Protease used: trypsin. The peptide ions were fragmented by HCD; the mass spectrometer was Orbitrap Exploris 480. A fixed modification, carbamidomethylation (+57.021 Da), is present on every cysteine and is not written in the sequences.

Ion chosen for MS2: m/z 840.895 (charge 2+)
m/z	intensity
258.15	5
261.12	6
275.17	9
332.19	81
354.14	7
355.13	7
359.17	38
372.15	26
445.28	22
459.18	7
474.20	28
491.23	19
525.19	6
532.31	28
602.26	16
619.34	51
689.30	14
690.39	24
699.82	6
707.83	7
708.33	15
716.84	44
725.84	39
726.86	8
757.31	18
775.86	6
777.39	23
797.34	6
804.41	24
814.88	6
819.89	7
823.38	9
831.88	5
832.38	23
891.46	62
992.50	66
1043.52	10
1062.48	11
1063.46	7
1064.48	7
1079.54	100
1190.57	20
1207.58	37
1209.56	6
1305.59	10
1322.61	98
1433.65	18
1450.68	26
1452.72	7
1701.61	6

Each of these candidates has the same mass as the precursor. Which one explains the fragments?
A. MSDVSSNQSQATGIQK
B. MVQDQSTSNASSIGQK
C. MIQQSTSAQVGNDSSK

B
Counting the matched b and y ions gives 2 for A, 18 for B and 0 for C.

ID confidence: 0.99
Matched peaks: 275.17 y2 +QK, 332.19 y3 +G, 445.28 y4 +I, 532.31 y5 +S, 619.34 y6 +S, 690.39 y7 +A, 804.41 y8 +N, 891.46 y9 +S, 992.50 y10 +T, 1079.54 y11 +S, 1207.58 y12 +Q, 1322.61 y13 +D, 1450.68 y14 +Q, 725.84 y14++, 359.17 b3 +MVQ, 474.20 b4 +D, 602.26 b5 +Q, 689.30 b6 +S, 258.15 y2-NH3, 1190.57 y12-NH3, 1305.59 y13-NH3, 1433.65 y14-NH3, 716.84 y14-H2O++, 831.88 p-H2O++, 832.38 p-NH3++, 372.15 QDQ internal, 459.18 QDQS internal